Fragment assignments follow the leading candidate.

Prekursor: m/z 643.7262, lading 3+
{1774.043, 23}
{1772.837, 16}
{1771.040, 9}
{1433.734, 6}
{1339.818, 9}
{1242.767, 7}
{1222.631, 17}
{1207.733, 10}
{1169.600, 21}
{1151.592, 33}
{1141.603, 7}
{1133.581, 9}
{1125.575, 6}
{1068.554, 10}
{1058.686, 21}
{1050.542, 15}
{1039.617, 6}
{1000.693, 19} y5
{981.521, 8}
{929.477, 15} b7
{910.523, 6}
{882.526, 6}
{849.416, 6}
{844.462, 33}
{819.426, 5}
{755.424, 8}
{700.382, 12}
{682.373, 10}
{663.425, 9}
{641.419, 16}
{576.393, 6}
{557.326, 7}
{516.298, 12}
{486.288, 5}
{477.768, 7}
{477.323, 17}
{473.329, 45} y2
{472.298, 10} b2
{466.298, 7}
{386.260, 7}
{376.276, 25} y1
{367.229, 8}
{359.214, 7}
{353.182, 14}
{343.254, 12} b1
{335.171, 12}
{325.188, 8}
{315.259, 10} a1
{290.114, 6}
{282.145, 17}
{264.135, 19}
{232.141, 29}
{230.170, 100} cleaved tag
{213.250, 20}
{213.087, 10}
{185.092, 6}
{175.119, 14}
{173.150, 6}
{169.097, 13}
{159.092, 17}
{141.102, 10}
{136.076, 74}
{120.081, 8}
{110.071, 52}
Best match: (+229.16)-LEGGEVDLK(+229.16)GPK(+229.16) - good
Share of listed intensity explained: 24%; Backbone bonds with an ion: 5 of 11; Protein: Neuroblast differentiation-associated protein AHNAK (AHNAK, Q09666); Location: 4937-4948; Protein's organism: Homo sapiens; Precursor neutral mass: 1928.157 Da; Order not fixed by the main ion series: G3-D7, L8-G10

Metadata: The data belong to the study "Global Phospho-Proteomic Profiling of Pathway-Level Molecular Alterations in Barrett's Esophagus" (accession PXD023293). Sampled organism(s): Homo sapiens. Experimental condition: material: esophageal biopsy; multiplexed: Barrett's esophagus, paired adjacent normal and non-Barrett's control biopsies. Proteins were digested with trypsin. The mass spectrometer used for acquisition was Q Exactive HF-X. Fragment peaks have been charge-reduced to 1+ wherever their charge could be determined.